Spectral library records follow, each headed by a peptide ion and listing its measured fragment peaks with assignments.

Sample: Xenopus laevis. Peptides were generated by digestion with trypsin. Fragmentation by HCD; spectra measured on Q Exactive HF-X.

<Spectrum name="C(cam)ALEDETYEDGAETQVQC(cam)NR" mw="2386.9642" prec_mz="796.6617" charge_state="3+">
<mz_values>101.071 102.055 119.082 120.081 129.066 129.102 133.043 136.075 141.066 147.112 173.056 175.119 183.112 185.092 195.076 201.087 204.080 212.103 213.086 215.139 216.098 227.066 230.113 231.097 232.075 237.123 243.134 244.092 245.076 265.118 272.135 284.087 284.124 289.161 293.113 301.632 301.653 302.098 309.119 317.164 323.135 327.128 328.113 341.145 345.137 345.158 346.124 355.125 373.134 393.684 401.157 408.139 432.164 439.145 446.207 447.177 449.192 453.217 457.155 474.202 482.688 509.186 559.241 560.224 575.235 577.250 577.302 589.227 638.229 641.279 642.238 659.291 672.263 676.318 690.273 700.259 718.268 766.290 787.348 801.306 804.377 819.318 888.397 905.423 964.370 982.375 1016.457 1017.443 1034.466 1105.506 1111.427 1144.512 1162.518 1227.459 1259.540 1265.474 1277.549 1283.469 1388.580 1406.591</mz_values>
<intensity_values>16.9 26.9 5.0 3.7 7.6 5.2 13.3 82.7 7.2 4.1 8.6 23.5 4.3 4.6 9.7 6.1 31.2 4.8 13.1 4.0 3.9 9.9 21.2 6.1 47.5 6.3 7.6 7.4 12.5 10.4 3.9 9.5 4.1 15.8 11.9 14.2 4.7 10.5 4.2 4.2 5.3 6.3 6.5 9.5 4.0 35.9 5.9 5.2 8.9 5.3 4.0 10.3 7.0 3.8 4.5 5.1 55.2 4.9 5.0 21.5 10.0 5.2 7.2 14.7 3.7 100.0 4.4 11.6 3.8 4.3 9.6 4.1 4.1 85.2 4.0 6.3 16.9 5.0 13.8 22.9 50.5 26.9 6.3 78.1 13.7 11.5 12.5 10.3 43.2 5.2 5.7 6.4 14.4 4.1 5.1 4.1 16.5 6.2 6.9 7.5</intensity_values>
<annotation>"imm(Q)" "imm(E)" "" "" "GA internal" "" "a1" "imm(Y)" "" "" "DG internal" "y1" "" "" "" "AE internal" "a2" "TQ-H2O internal" "ET-H2O internal" "LE-CO internal" "" "ED-H2O internal" "TQ internal" "ET internal" "b2" "TY-CO internal" "LE internal" "DGA internal" "ED internal" "TY internal" "y2-NH3" "EDG-H2O internal" "" "y2" "YE internal" "" "" "EDG internal" "" "a3" "" "" "DET-H2O internal" "" "" "b3" "DET internal" "" "EDGA internal" "" "" "YED internal" "y3-NH3" "" "a4" "" "y3" "y7(2+)" "" "b4" "" "DETY internal" "y4-H2O" "y4-NH3" "" "y4" "" "b5" "" "" "" "y5-NH3" "" "y5" "a6" "b6-H2O" "b6" "" "y6-NH3" "b7-H2O" "y6" "b7" "y7-NH3" "y7" "b8-H2O" "b8" "y8-H2O" "y8-NH3" "y8" "y9" "b9" "y10-H2O" "y10" "" "y11-H2O" "" "y11" "b11" "y12-H2O" "y12"</annotation>
</Spectrum>
Match confidence: 0.99